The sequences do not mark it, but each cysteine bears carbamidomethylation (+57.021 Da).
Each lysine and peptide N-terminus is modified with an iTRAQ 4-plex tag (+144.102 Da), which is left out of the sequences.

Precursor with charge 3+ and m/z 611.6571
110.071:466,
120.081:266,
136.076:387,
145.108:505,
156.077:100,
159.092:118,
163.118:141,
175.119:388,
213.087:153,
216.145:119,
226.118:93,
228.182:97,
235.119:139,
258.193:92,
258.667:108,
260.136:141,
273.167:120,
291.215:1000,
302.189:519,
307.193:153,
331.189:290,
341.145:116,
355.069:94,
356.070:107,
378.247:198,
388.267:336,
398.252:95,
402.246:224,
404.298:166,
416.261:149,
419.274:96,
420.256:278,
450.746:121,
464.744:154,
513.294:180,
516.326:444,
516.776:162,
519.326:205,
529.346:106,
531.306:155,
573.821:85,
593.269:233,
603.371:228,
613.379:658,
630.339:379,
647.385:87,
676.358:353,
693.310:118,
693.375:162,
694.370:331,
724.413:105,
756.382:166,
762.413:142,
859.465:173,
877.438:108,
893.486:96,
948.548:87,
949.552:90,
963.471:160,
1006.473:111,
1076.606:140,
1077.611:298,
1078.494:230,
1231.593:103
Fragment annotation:
- 291.22: y1 +K
- 420.26: y2 +E
- 519.33: y3 +V
- 647.39: y4 +Q
- 762.41: y5 +D
- 859.47: y6 +P
- 331.19: b1 +W
- 402.25: y2-H2O
- 464.74: y7-H2O++
- 694.37: y12-H2O++
- 756.38: b6-H2O
- 341.15: internal PDQ
- 159.09: imm. W
- 145.11: tag ion
Possible sequences:
#1 WPGTTSLSPDQVEK 0.99
Mods: only the fixed ones | Calculated monoisotopic mass: 1831.9560 Da | Share of listed intensity explained: 28% | Backbone bonds with an ion: 7 of 13 | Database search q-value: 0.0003 | Protein: Leucine rich repeat containing 37 (Lrrc37, A2A9H6) | Location: 2662-2675 | Neutral mass: 1831.949 Da

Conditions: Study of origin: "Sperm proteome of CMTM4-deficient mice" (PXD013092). The material is from Mus musculus. Sample details: material: sperm; itraq mix: Cmtm4 knockout and wild type. Proteins were cut into peptides with trypsin. The mass spectrometer used for acquisition was Q Exactive.